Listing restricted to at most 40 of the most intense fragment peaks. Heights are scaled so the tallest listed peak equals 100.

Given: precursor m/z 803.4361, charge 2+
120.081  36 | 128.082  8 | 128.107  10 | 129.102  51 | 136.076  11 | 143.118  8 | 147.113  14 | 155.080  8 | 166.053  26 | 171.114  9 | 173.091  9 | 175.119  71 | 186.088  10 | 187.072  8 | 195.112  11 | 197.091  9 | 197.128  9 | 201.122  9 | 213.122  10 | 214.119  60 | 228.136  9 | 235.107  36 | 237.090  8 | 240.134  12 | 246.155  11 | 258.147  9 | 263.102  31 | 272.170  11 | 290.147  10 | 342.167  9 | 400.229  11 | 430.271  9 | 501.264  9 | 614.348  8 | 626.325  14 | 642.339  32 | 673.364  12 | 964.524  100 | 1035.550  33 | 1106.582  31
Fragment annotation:
175.12,y1 +R
272.17,y2 +P
400.23,y3 +Q
626.33,y5 +PE
964.52,y8 +PQL
1035.55,y9 +A
1106.58,y10 +A
258.15,b2 +KE
642.34,b6
240.13,b2-H2O
614.35,a6
Ranked matches: {"KEELAAPQLPEQPR": "99%"}
PTMs: none | Mass error: +3.4 ppm | Share of listed intensity explained: 42% | Bonds covered: 8 of 13 | Taxon: Taeniopygia guttata

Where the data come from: The sample derives from Taeniopygia guttata. Recorded for this sample: run type: fraction series; extract: RIPA buffer protein extract, SDS-PAGE in-gel tryptic digest. Peptides were produced with trypsin as the protease. Measured on Q Exactive (HCD).